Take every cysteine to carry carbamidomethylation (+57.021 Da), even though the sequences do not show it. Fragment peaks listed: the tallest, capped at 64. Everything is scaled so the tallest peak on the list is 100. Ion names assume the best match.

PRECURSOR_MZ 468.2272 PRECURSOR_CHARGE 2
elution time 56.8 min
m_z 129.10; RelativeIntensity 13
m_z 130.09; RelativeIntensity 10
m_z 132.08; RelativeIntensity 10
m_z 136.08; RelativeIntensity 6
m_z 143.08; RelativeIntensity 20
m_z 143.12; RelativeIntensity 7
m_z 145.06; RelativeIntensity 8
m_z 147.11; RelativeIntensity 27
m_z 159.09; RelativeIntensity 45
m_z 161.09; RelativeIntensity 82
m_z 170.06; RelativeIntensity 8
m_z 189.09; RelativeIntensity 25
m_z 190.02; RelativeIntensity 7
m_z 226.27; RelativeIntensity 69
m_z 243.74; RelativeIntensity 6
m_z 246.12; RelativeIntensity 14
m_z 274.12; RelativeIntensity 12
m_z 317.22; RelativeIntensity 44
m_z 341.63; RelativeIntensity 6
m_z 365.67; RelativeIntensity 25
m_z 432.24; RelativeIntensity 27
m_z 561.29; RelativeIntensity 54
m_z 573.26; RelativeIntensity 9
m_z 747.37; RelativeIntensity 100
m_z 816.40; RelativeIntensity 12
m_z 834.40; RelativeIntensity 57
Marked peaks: [(147.11, "y1"), (317.22, "y3"), (432.24, "y4"), (561.29, "y5"), (747.37, "y6"), (834.40, "y7"), (189.09, "b2"), (129.10, "y1-18"), (130.09, "y1-17"), (365.67, "y6-17^2"), (816.40, "y7-18"), (161.09, "a2"), (246.12, "internal SW-28"), (274.12, "internal SW"), (159.09, "immonium W")]
Possible sequences:
#1 TSWEDGLK: 0.99
Modified residues: none; Elemental formula: C41H62N10O15; Calculated mass: 934.4396 Da; Error: +0.3 ppm; Intensity explained: 78%; Bond coverage: 6 of 7; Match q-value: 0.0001; Source protein: NAD(P)-binding domain-containing protein (CHLRE_02g083800v5, A0A2K3E0N9); Residues: 316-323; Organism: Chlamydomonas reinhardtii; Precursor neutral mass: 934.440 Da

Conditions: Species in the dataset: Synechocystis sp. PCC 6803 and Chlamydomonas reinhardtii. Sample conditions: extract: co-immunoprecipitation eluate, in-gel trypsin digest. The enzyme used for digestion was trypsin. Fragmentation | HCD.